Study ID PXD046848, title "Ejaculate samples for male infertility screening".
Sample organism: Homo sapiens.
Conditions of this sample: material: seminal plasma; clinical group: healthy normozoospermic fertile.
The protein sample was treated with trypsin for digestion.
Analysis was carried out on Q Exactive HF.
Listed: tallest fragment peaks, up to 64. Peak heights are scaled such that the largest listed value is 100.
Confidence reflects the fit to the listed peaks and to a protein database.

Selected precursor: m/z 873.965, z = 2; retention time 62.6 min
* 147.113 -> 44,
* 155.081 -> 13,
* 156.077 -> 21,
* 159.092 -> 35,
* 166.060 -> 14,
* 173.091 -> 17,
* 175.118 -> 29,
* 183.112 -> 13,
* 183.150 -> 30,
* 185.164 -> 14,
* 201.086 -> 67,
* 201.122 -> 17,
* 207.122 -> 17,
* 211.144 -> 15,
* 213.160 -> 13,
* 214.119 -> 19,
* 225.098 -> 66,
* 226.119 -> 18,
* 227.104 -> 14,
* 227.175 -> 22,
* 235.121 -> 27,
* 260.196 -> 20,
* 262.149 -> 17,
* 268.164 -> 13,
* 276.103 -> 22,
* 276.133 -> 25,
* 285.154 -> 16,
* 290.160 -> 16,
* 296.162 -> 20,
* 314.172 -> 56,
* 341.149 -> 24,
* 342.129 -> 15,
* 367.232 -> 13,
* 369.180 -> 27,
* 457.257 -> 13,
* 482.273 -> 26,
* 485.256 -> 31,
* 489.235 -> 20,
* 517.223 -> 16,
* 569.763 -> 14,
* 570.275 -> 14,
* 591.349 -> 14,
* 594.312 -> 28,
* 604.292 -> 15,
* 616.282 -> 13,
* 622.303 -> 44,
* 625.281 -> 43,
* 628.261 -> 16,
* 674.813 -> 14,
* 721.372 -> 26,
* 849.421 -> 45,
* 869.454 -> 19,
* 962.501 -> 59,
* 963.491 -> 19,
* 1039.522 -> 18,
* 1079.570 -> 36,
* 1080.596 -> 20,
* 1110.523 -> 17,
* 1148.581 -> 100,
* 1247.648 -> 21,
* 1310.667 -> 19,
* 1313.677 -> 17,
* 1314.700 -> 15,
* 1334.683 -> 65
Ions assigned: 159.092 -> imm. W, 173.091 -> a2, 175.118 -> y1, 201.086 -> b2, 262.149 -> y2, 296.162 -> b3-H2O, 314.172 -> b3, 849.421 -> y7, 962.501 -> y8, 1148.581 -> y9, 1247.648 -> y10, 1334.683 -> y11
Candidate sequences:
1. EALVSVWLQC[Propionamide]TAISR (confidence 70%)